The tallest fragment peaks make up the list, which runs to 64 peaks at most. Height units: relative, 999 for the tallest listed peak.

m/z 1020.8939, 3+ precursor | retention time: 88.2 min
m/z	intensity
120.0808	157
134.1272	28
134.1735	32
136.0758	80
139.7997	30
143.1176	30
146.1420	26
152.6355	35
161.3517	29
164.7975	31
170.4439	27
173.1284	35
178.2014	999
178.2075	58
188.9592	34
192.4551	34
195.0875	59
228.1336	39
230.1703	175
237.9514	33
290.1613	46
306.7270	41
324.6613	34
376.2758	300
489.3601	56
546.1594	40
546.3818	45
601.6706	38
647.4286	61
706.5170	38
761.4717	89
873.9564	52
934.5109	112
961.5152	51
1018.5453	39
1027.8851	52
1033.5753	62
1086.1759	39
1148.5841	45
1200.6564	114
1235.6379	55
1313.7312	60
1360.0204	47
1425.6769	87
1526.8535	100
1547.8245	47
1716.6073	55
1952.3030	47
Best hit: HGLALSNLGAVSDVTVGGVIGSGTHNTGIK[TMT6plex]
Match probability: 90%
Mods: a TMT 6/10/11-plex tag on K30
Formula: C129[13C]4H223N38[15N]O43
Calculated mass: 3059.6567 Da
Precursor error: +1.1 ppm
Bond coverage: 12 of 29
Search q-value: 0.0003
Measured neutral mass: 3059.660 Da
Residues whose order the peaks leave open: H1-G2, L3-A10, S12-D13, V14-V16, G17-V19, G21-H25
Fragment ions:
120.0808	157	?
134.1272	28	?
134.1735	32	?
136.0758	80	?
139.7997	30	?
143.1176	30	?
146.1420	26	?
152.6355	35	?
161.3517	29	?
164.7975	31	?
170.4439	27	?
173.1284	35	?
178.2014	999	?
178.2075	58	?
188.9592	34	?
192.4551	34	?
195.0875	59	b2
228.1336	39	GAV internal
230.1703	175	intact tag
237.9514	33	?
290.1613	46	?
306.7270	41	?
324.6613	34	?
376.2758	300	y1
489.3601	56	y2
546.1594	40	?
546.3818	45	y3
601.6706	38	?
647.4286	61	y4
706.5170	38	?
761.4717	89	y5
873.9564	52	?
934.5109	112	b10
961.5152	51	?
1018.5453	39	?
1027.8851	52	?
1033.5753	62	b11
1086.1759	39	?
1148.5841	45	?
1200.6564	114	y10
1235.6379	55	b13
1313.7312	60	y11
1360.0204	47	?
1425.6769	87	?
1526.8535	100	y14
1547.8245	47	?
1716.6073	55	?
1952.3030	47	?

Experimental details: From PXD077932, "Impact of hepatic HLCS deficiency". Sample from Mus musculus. Recorded for this sample: run type: fraction series; material: liver; genotype: Hlcs floxed; time: 24 h fasted; tmt mix: eGFP-injected control and iCre-injected Hlcs liver knockout; fraction: 5. Peptides were generated by digestion with trypsin. Fragment spectra were generated by HCD and measured on Orbitrap Fusion Lumos.